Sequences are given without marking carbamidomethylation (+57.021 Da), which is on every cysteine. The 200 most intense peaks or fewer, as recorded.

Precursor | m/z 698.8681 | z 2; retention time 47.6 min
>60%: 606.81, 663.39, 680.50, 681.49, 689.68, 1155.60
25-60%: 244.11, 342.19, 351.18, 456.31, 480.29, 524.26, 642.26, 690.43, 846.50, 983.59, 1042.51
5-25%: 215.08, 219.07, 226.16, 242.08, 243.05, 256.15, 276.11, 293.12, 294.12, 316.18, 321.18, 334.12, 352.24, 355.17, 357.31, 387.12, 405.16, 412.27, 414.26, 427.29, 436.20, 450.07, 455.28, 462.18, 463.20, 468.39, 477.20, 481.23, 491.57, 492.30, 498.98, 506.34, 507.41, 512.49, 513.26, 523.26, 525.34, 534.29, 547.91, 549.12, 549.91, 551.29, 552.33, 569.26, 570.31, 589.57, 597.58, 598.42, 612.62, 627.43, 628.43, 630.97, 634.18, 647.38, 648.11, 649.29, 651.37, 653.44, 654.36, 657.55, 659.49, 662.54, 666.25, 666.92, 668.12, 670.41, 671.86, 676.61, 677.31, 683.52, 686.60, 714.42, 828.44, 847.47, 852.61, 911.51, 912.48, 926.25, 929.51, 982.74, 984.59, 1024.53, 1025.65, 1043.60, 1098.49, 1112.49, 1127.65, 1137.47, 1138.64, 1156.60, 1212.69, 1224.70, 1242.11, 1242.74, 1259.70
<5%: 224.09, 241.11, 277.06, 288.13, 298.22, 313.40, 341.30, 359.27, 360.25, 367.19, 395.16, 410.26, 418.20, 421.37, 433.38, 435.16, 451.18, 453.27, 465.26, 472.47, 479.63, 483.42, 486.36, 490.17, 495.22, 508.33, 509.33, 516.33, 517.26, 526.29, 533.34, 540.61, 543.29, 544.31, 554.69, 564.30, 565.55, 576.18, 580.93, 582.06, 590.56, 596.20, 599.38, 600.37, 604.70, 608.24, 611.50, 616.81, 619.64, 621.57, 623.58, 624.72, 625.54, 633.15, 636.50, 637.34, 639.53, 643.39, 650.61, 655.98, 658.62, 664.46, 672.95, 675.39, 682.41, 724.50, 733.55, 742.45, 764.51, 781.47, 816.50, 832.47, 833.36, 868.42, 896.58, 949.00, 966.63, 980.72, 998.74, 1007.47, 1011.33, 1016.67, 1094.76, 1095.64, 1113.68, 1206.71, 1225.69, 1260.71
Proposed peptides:
- LANDHYNTLISK(+8.01) | firm
PTMs: a heavy SILAC label on K12
Chemical formula: C55[13C]6H97N15[15N]2O20
Monoisotopic mass: 1395.7238 Da
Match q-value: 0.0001
Stretches of unproven order: none
Fragment annotation: 242.08 y2, 342.19 y6²⁺, 355.17 y3, 414.26 b4, 468.39 y4, 492.30 y8²⁺, 523.26 a5, 533.34 b5-H2O, 534.29 b5-NH3, 549.91 y9²⁺, 551.29 b5, 569.26 y5, 570.31 y5 M+1, 606.81 y10²⁺, 642.26 y11²⁺, 683.52 y6, 689.68 parent-H2O²⁺, 714.42 b6, 828.44 b7, 846.50 y7, 847.47 y7 M+1, 911.51 b8-H2O, 929.51 b8, 983.59 y8, 984.59 y8 M+1, 1024.53 b9-H2O, 1025.65 b9-H2O M+1, 1042.51 b9, 1043.60 b9 M+1, 1098.49 y9, 1138.64 b10-NH3, 1155.60 b10, 1156.60 b10 M+1, 1212.69 y10, 1224.70 b11-H2O, 1242.74 b11

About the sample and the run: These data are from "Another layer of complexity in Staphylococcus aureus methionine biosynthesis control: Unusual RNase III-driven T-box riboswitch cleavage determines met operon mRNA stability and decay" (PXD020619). The sample originates from Staphylococcus aureus subsp. aureus str. Newman. The proteins had been digested by trypsin. How were the ions fragmented? By CID. Fragment masses are of low resolution, good to about 0.5 m/z.